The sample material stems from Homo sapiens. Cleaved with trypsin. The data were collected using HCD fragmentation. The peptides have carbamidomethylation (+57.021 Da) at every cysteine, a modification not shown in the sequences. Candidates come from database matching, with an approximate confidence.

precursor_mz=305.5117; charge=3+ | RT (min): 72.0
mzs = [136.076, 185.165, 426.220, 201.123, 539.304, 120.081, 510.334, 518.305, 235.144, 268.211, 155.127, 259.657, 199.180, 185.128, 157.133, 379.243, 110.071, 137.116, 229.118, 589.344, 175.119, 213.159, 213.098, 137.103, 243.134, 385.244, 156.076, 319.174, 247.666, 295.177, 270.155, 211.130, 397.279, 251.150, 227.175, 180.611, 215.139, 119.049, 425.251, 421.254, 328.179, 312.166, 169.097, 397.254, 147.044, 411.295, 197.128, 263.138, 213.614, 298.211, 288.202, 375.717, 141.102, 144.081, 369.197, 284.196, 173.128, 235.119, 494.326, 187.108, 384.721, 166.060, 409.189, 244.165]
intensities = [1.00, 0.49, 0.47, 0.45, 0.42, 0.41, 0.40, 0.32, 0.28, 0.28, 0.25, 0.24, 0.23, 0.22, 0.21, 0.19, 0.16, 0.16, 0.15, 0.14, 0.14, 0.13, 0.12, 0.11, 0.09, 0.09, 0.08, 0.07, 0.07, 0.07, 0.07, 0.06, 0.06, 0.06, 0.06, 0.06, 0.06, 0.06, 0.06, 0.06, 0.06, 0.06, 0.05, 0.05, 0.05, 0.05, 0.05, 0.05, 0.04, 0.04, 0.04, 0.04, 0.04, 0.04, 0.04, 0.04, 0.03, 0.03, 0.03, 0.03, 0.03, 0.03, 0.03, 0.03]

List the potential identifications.
1) YVILGGHR | 98%

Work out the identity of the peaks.
y1 175.119
y3 369.197
y4 426.220
y4^2+ 213.614
y5 539.304
y5^2+ 270.155
b2 263.138
y4-17 409.189
a2 235.144
int ILG 284.196
immonium H 110.071
immonium Y 136.076

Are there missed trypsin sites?
No missed cleavages.

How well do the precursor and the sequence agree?
Computed m/z 305.5117, giving -0.1 ppm error.

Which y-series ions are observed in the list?
y1, y3, y4 and y5.